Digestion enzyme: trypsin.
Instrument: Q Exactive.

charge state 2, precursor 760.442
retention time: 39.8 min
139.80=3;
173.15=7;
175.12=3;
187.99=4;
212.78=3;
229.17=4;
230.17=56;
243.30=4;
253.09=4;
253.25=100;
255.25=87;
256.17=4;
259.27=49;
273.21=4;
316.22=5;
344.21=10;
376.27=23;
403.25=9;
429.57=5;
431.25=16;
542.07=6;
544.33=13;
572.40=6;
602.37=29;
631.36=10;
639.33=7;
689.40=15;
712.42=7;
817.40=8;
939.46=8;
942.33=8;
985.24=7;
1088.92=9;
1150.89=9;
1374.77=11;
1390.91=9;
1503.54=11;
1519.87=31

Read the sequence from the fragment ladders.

Precursor: m/z 760.442; charge: 2+; neutral mass: 1518.869 Da.

y series, C-terminal end first, starting from the mass of water plus a proton (19.018):
y1 376.27: +357.25 = K(+229.16)
y3 602.37: +226.10 = perhaps E + P (order unknown)
y4 689.40: +87.03 = S
Remainder from the last y ion to MH+: 830.48 = an unresolved gap

The b series is read from the N-terminus and starts from a proton (1.007):
b1 344.21: +343.20 = N with the terminal +229.16
b2 431.25: +87.04 = S
b3 544.33: +113.08 = L/I
b4 631.36: +87.03 = S

From b 631.36, y 689.40 and the neutral mass: 200.12 = perhaps L/I + S, or T + V (order unknown)

That gives (+229.16)-NSLS<200.12>S<226.10>K(+229.16); these steps do not settle the rest. Each L may be isoleucine.

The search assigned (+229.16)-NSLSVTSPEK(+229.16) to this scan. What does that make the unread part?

VT accounts for the 200.12 gap (calc. 200.116).
PE accounts for the 226.10 gap (calc. 226.095).
Calculated mass 1518.866 Da; observed 1518.869 Da.

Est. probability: 99%
Annotated peaks:
m/z 230.17: cleaved tag
m/z 316.22: a1
m/z 344.21: b1
m/z 376.27: y1
m/z 403.25: a2
m/z 431.25: b2
m/z 544.33: b3
m/z 602.37: y3
m/z 631.36: b4
m/z 689.40: y4
m/z 712.42: b5-H2O
m/z 1519.87: precursor